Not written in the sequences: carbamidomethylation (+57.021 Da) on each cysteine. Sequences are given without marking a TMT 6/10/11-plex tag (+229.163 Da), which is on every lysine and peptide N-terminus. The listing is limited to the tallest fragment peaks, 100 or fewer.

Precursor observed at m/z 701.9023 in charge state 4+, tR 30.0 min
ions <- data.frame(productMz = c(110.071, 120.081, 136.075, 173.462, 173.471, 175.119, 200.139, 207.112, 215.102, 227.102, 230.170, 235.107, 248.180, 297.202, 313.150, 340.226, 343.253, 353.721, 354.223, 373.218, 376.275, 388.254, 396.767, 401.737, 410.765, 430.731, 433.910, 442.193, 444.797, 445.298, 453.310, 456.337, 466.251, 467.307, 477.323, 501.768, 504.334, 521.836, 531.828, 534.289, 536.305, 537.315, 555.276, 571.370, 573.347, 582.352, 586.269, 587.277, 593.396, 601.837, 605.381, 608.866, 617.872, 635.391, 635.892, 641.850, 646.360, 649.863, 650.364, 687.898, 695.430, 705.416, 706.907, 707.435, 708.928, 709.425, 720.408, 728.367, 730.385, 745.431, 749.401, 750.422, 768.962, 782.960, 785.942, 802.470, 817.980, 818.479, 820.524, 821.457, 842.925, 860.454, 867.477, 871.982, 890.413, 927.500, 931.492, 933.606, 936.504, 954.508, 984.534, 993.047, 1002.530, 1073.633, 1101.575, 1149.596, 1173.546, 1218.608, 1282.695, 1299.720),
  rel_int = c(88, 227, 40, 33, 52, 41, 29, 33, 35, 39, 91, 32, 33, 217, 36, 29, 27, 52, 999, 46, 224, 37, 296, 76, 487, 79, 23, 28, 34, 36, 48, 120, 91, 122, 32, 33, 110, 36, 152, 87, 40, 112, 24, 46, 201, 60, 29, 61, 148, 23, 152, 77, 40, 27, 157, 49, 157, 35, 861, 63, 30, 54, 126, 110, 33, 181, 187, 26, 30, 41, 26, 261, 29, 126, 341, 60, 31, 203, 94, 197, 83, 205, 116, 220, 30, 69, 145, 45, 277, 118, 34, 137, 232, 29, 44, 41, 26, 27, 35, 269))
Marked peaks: 175.119: y1, 1073.633: y7, 537.315: y7(2+), 601.837: y8(2+), 1299.720: y9, 650.364: y9(2+), 433.910: y9(3+), 706.907: y10(2+), 750.422: y11(2+), 785.942: y12(2+), 821.457: y13(2+), 871.982: y14(2+), 936.504: y15(2+), 993.047: y16(2+), 343.253: b1, 456.337: b2, 593.396: b3, 297.202: b3(2+), 707.435: b4, 354.223: b4(2+), 820.524: b5, 410.765: b5(2+), 933.606: b6, 467.307: b6(2+), 531.828: b7(2+), 582.352: b8(2+), 617.872: b9(2+), 1282.695: y9-NH3, 641.850: y9-NH3(2+), 927.500: y15-H2O(2+), 984.534: y16-NH3(2+), 573.347: b8-H2O(2+), 608.866: b9-H2O(2+), 687.898: b11-H2O(2+), 227.102: int(PE), 110.071: H immonium, 230.170: intact tag
Best hit: LIHNIIETAASIPEGQNELKR
Estimated probability: 0.99
Molecular formula: C118[13C]8H212N32[15N]2O37
Calculated monoisotopic mass: 2803.5962 Da
Precursor mass error: -5.7 ppm
Explained intensity: 57%
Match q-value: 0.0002
Source protein: Branchpoint-bridging protein (CTHT_0068240, G0SH06)
Residues: 265-285
Order not fixed by the main ion series: G15-K20
Likely interfering peptide: VSTEVDAAFSFDTQK/3 at m/z 701.70, with 376.275: y1, 504.334: y2, 605.381: y3, 646.360: b4, 720.408: y4, 745.431: b5, 860.454: b6, 867.477: y5, 931.492: b7, 954.508: y6, 1002.530: b8, 1101.575: y7, 1149.596: b9

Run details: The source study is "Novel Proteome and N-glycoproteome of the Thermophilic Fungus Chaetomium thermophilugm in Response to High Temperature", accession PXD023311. The specimen is from Thermochaetoides thermophila. The sample: strain: CGMCC 3.17990; material: mycelium; medium: CCM medium; time: 3 days growth; temperature: 30, 50 and 55 °C mixed in one TMT set; fraction: 15. Peptides were produced with trypsin as the protease. Mass spectrometer Q Exactive Plus, fragmentation HCD.